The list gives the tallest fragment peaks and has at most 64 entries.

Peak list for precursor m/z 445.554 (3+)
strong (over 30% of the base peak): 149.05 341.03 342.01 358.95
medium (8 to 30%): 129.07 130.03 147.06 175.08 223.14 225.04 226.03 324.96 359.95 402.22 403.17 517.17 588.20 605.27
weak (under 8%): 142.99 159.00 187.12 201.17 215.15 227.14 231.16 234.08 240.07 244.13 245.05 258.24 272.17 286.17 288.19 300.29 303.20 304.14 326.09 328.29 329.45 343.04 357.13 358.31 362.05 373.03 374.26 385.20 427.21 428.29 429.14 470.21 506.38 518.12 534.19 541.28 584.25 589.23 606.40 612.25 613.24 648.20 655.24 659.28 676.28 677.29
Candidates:
1. RM(ox)TEAAAADVQR (confidence 99%)
Monoisotopic mass: 1333.6408 Da; Backbone bonds with an ion: 5 of 11; Source protein: Cytosolic non-specific dipeptidase (Cndp2, Q6Q0N1); Location: 43-54; Taxon: Rattus norvegicus; Observed mass: 1333.640 Da; Stretches of unproven order: R1-E4, A7-D9, V10-Q11
Assigned peaks:
- y1, 175.08
- y3, 402.22
- b4, 534.19
- b5, 605.27
- b6, 676.28
- y3-NH3, 385.20
- a1, 129.07
- y5 or b5-NH3, 588.20
- b5 M+1, 606.40

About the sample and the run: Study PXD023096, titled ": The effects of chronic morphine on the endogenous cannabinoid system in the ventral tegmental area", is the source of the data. Organism(s): Rattus norvegicus. The study asks how repeated (sustained) morphine exposure alters the endogenous cannabinoid system in the rat ventral tegmental area. Ventral tegmental area tissue from rats given morphine or saline twice daily for five days was compared by label-free proteomics: eight rats, each lane cut into seven gel slices. The sample: strain: Sprague Dawley; material: ventral tegmental area tissue; extract: RIPA lysate, SDS-PAGE in-gel trypsin digest. Mass spectrometer: Orbitrap Fusion Lumos. Fragment tolerance: 0.5 m/z.